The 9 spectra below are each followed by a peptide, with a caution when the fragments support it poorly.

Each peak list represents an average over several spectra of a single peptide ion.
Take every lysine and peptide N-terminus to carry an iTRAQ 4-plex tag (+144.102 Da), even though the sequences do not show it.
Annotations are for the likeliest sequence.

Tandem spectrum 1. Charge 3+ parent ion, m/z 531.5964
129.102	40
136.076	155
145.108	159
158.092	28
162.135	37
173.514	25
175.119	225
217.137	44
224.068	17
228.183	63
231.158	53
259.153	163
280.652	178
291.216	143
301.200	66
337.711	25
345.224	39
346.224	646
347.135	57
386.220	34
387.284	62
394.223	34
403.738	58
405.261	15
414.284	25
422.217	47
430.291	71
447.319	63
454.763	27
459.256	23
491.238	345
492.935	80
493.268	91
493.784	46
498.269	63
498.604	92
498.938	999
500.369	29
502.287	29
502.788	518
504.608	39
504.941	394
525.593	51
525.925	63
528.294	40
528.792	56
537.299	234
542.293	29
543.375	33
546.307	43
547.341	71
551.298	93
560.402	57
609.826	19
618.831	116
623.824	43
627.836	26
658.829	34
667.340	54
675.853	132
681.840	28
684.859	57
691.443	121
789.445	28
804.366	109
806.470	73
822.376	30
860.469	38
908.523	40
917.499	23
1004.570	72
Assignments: 175.12: y1 +R, 447.32: y2 +K, 560.40: y3 +I, 691.44: y4 +M, 346.22: y4^2, 806.47: y5 +D, 403.74: y5^2, 1004.57: y7 +PT, 502.79: y7^2, 259.15: b1 +N, 422.22: b2 +Y, 158.09: y1-17, 430.29: y2-17, 543.38: y3-17, 337.71: y4-17^2, 789.45: y5-17, 493.78: y7-18^2, 537.30: y8-98^2, 618.83: y9-98^2, 491.24: b3-98, 804.37: b6-98, 231.16: a1, 394.22: a2, 498.94: p-98^3, 525.59: p-18^3, 525.93: p-17^3, 136.08: Y immonium, 145.11: tag ion
Rank 1: NYS(ph)PTDMIKR
Chance of being right: 0.99
Alternative assignments: none close
Monoisotopic mass: 1591.7673 Da; Order taken from the database: P4-T5

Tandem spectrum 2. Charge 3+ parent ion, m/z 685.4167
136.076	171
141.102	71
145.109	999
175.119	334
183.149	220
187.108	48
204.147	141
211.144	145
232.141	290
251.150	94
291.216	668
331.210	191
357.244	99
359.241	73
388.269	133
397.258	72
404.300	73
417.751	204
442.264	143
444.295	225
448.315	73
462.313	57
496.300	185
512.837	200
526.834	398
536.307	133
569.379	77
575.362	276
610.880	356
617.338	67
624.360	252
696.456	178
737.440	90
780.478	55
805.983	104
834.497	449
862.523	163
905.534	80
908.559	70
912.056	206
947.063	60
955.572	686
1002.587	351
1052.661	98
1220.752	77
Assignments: 175.12: y1 +R, 359.24: y3 +LA, 496.30: y4 +H, 624.36: y5 +Q, 737.44: y6 +I, 834.50: y7 +P, 417.75: y7^2, 905.53: y8 +A, 1002.59: y9 +P, 805.98: y14^2, 862.52: y15^2 +I, 912.06: y16^2 +V, 232.14: b1 +S, 331.21: b2 +V, 444.30: b3 +I, 357.24: b5^2 +LR, 462.31: b7^2 +PL, 1052.66: b8 +E, 526.83: b8^2, 575.36: b9^2 +P, 1220.75: b10 +A, 610.88: b10^2, 696.46: b5-17, 397.26: b6-17^2, 204.15: a1, 183.15: int PL-28, 211.14: int PL, 251.15: int HL, 145.11: tag ion
Rank 1: SVILRPLEPAPIQHLAR
Chance of being right: 0.99
Alternative assignments: none close
Monoisotopic mass: 2053.2282 Da; Order taken from the database: L4-R5, P6-L7, L15-A16

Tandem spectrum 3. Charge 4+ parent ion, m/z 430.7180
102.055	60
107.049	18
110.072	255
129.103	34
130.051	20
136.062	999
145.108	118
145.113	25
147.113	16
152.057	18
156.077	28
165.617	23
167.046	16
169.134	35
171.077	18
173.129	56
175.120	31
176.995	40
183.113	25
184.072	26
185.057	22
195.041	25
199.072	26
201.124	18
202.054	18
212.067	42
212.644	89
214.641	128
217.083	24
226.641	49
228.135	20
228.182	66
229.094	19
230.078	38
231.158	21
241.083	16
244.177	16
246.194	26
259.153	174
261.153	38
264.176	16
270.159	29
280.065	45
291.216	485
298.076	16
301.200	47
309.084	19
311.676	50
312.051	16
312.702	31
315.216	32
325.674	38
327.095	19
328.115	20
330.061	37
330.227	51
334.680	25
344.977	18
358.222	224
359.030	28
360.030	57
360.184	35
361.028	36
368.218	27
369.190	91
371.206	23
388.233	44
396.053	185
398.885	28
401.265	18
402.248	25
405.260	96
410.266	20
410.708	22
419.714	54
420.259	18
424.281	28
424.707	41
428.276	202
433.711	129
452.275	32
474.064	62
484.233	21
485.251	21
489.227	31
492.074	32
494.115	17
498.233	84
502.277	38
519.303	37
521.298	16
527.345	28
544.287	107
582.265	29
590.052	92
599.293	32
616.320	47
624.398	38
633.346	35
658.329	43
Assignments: 291.22: y1 +K, 405.26: y2 +N, 519.30: y3 +N, 633.35: y4 +N, 259.15: b1 +N, 358.22: b2 +V, 544.29: b4 +AD, 658.33: b5 +N, 388.23: y2-17, 502.28: y3-17, 616.32: y4-17, 231.16: a1, 330.23: a2, 401.27: a3, 145.11: tag ion
Rank 1: NVADNNDSLNNNK
Chance of being right: 0.99
Alternative assignments: none close
Monoisotopic mass: 1718.8427 Da; Order taken from the database: A3-D4, N6-L9

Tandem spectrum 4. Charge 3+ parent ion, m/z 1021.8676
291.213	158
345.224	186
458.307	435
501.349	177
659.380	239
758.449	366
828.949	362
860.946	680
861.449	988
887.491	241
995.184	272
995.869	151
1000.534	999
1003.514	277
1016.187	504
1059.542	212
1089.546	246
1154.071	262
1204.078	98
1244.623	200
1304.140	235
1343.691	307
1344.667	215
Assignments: 291.21: y1 +K, 501.35: y3 +PL, 860.95: y13^2, 345.22: b2 +SL, 458.31: b3 +L, 659.38: b5 +SN, 758.45: b6 +V, 887.49: b7 +E, 1059.54: b9 +GD, 1244.62: b11 +NA, 1343.69: b12 +V, 828.95: y13-64^2, 1000.53: p-64^3, 1016.19: p-17^3, 861.45: y13^2+i
Rank 1: SLLSNVEGDNAVPM(ox)QHNNRPTQPLK
Chance of being right: 0.90
Alternative assignments: none close
Monoisotopic mass: 3062.5811 Da; Order taken from the database: S1-L2, S4-N5, G8-D9, N10-A11, P13-Q22, P23-L24

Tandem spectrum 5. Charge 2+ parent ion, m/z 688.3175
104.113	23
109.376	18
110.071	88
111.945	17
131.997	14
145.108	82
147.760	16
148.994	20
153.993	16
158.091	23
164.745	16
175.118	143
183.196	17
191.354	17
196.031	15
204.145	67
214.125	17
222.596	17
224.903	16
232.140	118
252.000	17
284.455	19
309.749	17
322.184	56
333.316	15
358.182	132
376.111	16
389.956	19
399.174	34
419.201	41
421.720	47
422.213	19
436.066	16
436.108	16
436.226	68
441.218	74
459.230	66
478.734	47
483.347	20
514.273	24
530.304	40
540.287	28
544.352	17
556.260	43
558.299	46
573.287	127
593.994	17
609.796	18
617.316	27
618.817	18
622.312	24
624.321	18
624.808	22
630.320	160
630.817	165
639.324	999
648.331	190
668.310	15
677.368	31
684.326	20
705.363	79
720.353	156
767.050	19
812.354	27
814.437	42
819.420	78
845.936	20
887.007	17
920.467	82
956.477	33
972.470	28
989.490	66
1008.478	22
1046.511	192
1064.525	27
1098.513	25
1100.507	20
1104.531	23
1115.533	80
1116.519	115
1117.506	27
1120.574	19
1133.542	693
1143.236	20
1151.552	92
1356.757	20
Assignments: 175.12: y1 +R, 322.18: y2 +F, 436.23: y3 +N, 573.29: y4 +H, 720.35: y5 +F, 819.42: y6 +V, 920.47: y7 +T, 232.14: b1 +S, 158.09: y1-17, 419.20: y3-17, 556.26: y4-17, 989.49: y8-98, 1046.51: y9-98, 358.18: b3-98, 459.23: b4-98, 558.30: b5-98, 705.36: b6-98, 421.72: b7-98^2, 478.73: b8-98^2, 204.15: a1, 639.32: p-98^2, 399.17: int FHN, 110.07: H immonium, 145.11: tag ion
Rank 1: SGS(ph)TVFHNFR
Chance of being right: 0.95
Alternative assignments: none close
Monoisotopic mass: 1374.6203 Da; Order taken from the database: G2-S3

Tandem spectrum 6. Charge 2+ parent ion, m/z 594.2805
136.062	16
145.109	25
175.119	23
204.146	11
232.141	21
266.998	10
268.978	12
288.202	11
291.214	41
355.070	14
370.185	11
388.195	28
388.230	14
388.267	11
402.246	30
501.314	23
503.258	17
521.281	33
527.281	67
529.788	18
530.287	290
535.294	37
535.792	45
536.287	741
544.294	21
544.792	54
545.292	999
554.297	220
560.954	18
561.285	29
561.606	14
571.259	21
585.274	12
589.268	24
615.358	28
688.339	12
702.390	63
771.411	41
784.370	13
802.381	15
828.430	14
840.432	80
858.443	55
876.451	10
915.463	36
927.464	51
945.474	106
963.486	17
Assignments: 175.12: y1 +R, 288.20: y2 +I, 402.25: y3 +N, 501.31: y4 +V, 615.36: y5 +N, 702.39: y6 +S, 232.14: b1 +S, 771.41: y7-98, 858.44: y8-98, 388.20: b3-98, 589.27: b5-98, 688.34: b6-98, 802.38: b7-98, 915.46: b8-98, 204.15: a1, 545.29: p-98^2, 585.27: p-18^2, 145.11: tag ion
Rank 1: SSS(ph)SNVNIR
Chance of being right: 0.75
Alternative assignments: SS(ph)SSNVNIR (0.15); S(ph)SSSNVNIR (0.05)

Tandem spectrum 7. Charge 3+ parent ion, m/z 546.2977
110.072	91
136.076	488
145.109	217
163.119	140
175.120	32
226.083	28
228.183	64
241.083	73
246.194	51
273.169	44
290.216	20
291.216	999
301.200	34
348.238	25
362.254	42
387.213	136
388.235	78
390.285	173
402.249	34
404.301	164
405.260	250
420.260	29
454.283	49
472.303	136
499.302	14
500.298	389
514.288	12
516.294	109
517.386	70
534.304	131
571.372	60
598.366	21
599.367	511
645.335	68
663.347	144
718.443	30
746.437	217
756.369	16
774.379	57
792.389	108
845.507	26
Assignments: 291.22: y1 +K, 405.26: y2 +N, 534.30: y3 +E, 663.35: y4 +E, 792.39: y5 +E, 273.17: b1 +Q, 387.21: b2 +N, 500.30: b3 +L, 599.37: b4 +V, 746.44: b5 +F, 845.51: b6 +V, 388.24: y2-17, 516.29: y3-18, 645.34: y4-18, 774.38: y5-18, 472.30: a3, 571.37: a4, 718.44: a5, 145.11: tag ion
Rank 1: QNLVFVEEENK
Chance of being right: 0.99
Alternative assignments: none close
Monoisotopic mass: 1635.8712 Da; Order taken from the database: none

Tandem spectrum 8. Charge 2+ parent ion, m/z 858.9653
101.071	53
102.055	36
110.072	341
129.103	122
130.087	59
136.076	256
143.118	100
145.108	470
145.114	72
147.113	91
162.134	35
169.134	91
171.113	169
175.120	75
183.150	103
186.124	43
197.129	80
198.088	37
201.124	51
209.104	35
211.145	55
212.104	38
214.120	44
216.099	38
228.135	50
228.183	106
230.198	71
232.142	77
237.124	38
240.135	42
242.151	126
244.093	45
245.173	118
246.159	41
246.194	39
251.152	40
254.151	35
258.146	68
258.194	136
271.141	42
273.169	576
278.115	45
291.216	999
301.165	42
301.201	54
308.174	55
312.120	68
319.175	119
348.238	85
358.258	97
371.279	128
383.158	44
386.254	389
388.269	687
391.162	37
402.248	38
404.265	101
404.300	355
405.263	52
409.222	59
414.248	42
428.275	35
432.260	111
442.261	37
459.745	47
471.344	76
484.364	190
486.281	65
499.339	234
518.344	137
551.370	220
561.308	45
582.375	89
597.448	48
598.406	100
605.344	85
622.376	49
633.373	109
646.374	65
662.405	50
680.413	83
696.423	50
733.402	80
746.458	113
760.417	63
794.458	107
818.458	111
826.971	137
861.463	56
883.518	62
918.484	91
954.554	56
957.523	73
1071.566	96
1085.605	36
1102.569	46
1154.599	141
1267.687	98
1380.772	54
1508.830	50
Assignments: 291.22: y1 +K, 404.30: y2 +L, 551.37: y3 +F, 680.41: y4 +E, 794.46: y5 +N, 957.52: y6 +Y, 1071.57: y7 +N, 273.17: b1 +Q, 386.25: b2 +I, 499.34: b3 +L, 646.37: b4 +M(ox), 760.42: b5 +N, 662.41: y4-18, 1154.60: y8-64, 1267.69: y9-64, 1380.77: y10-64, 582.38: b4-64, 696.42: b5-64, 1102.57: b8-64, 245.17: a1, 358.26: a2, 471.34: a3, 826.97: p-64^2, 391.16: int NEF, 101.07: Q immonium, 102.06: E immonium, 136.08: Y immonium, 145.11: tag ion
Rank 1: QILM(ox)NYNEFLK
Chance of being right: 0.99
Alternative assignments: none close
Monoisotopic mass: 1715.9160 Da; Protein match: Aminopeptidase N (M1AAP, O96935); Order taken from the database: none

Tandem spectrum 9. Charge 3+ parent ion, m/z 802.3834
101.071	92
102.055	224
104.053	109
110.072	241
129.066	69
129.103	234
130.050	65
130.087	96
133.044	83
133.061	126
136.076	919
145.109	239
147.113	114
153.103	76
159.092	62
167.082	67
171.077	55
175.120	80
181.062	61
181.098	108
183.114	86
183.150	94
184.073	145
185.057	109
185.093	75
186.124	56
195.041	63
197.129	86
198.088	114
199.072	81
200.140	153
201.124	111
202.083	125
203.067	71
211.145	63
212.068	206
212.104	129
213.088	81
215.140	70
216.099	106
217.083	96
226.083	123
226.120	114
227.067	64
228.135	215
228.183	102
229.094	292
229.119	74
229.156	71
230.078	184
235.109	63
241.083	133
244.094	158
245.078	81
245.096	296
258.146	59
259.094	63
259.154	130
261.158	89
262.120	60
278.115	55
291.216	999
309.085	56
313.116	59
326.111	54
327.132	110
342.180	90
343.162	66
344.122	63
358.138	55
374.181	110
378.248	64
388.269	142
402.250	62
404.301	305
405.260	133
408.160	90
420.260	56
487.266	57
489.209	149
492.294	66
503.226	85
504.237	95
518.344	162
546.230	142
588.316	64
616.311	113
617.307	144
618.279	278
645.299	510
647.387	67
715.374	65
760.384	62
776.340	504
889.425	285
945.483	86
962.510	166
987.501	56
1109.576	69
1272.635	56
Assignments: 291.22: y1 +K, 404.30: y2 +I, 518.34: y3 +N, 647.39: y4 +E, 962.51: y7 +SNN, 1109.58: y8 +F, 1272.64: y9 +Y, 259.15: b1 +N, 374.18: b2 +D, 489.21: b3 +D, 546.23: b4 +G, 645.30: b5 +V, 776.34: b6 +M, 889.43: b7 +L, 945.48: y7-17, 617.31: a5, 358.14: int NNE, 408.16: int PM(ox)Y, 102.06: E immonium, 104.05: M immonium, 136.08: Y immonium, 145.11: tag ion
Rank 1: NDDGVMLPM(ox)YFSNNENIK
Chance of being right: 0.99
Alternative assignments: none close
Monoisotopic mass: 2404.1283 Da; Order taken from the database: P8-M9, S12-N14

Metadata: Sample organism: Plasmodium falciparum. Fragmentation | HCD.